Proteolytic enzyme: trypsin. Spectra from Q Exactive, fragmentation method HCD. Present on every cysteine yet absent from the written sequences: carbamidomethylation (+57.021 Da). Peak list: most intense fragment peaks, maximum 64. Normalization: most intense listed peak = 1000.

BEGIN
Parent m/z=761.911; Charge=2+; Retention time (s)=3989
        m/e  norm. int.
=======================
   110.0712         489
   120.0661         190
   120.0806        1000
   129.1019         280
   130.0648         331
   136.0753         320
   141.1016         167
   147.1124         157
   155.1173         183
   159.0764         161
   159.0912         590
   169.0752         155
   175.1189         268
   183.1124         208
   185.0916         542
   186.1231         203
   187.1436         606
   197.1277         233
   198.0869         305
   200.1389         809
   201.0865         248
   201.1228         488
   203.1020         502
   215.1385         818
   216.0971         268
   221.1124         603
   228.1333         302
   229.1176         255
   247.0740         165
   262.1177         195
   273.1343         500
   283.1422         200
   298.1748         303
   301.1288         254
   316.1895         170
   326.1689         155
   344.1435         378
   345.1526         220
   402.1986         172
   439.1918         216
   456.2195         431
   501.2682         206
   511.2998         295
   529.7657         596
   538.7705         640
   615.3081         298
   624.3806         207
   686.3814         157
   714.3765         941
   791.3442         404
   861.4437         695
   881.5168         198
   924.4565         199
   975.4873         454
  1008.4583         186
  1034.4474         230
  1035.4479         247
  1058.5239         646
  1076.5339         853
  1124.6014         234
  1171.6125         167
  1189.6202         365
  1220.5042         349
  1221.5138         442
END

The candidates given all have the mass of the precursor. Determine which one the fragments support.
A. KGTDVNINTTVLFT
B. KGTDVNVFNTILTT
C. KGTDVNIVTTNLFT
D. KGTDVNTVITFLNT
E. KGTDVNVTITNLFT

Answer: B, KGTDVNVFNTILTT.

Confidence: 0.99
Explained peaks: 120.0661 is y1 | 221.1124 is y2 | 186.1231 is b2 | 402.1986 is b4 | 501.2682 is b5 | 615.3081 is b6 | 714.3765 is b7 | 861.4437 is b8 | 975.4873 is b9 | 1076.5339 is b10 | 538.7705 is b10²⁺ | 1189.6202 is b11 | 203.1020 is y2-H2O | 316.1895 is y3-H2O | 1058.5239 is b10-H2O | 529.7657 is b10-H2O²⁺ | 1171.6125 is b11-H2O | 686.3814 is a7 | 120.0806 is imm F